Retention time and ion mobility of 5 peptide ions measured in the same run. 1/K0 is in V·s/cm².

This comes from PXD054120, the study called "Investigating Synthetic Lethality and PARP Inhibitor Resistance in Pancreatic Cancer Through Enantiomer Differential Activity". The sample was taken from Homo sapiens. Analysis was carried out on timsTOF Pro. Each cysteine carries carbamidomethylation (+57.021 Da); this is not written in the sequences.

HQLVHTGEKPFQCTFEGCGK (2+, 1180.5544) RT 22.4 min; 1/K0 = 1.219
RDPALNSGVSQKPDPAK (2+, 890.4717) RT 15.2 min; 1/K0 = 1.079
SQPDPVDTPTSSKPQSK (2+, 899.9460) RT 15.5 min; 1/K0 = 1.071
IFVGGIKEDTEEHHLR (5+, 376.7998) RT 23.4 min; 1/K0 = 0.726
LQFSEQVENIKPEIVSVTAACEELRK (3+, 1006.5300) RT 42.5 min; 1/K0 = 1.227